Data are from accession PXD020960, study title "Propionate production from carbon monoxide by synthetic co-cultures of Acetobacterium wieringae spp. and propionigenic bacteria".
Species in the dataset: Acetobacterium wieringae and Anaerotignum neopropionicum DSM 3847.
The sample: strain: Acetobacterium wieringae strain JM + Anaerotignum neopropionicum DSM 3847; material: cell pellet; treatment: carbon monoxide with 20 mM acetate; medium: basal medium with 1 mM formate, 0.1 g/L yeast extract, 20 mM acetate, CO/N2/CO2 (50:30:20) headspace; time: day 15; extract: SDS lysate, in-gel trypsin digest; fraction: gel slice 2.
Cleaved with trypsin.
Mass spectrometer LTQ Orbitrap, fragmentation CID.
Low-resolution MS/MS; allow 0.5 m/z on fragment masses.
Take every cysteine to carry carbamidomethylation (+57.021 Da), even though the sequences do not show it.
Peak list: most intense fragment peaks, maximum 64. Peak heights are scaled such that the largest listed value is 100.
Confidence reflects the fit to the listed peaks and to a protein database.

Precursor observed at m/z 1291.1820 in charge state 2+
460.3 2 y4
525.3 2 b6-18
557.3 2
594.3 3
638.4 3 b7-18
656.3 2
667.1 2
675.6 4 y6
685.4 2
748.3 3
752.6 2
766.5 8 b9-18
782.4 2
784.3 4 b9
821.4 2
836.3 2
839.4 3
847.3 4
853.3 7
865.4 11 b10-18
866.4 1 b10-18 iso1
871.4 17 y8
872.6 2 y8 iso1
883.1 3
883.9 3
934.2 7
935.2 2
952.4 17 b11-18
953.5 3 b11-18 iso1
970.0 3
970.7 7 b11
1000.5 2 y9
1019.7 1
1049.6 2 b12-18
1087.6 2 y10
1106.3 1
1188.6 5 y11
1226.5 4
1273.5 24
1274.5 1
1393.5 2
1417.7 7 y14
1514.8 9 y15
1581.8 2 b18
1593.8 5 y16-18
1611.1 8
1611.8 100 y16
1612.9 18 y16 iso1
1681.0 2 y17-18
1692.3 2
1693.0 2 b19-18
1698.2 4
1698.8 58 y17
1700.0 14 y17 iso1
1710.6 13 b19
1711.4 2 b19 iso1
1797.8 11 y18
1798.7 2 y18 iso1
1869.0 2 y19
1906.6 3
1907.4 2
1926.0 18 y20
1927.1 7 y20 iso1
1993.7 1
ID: VGTLTAIGAVSPPGGDTSEPVSQATLR
Confidence: high
Alternative assignments: none in contention
Formula: C110H185N31O40
Calculated mass: 2580.3395 Da
Stretches of unproven order: V1-I7, G14-D16, P20-V21, S22-Q23, A24-R27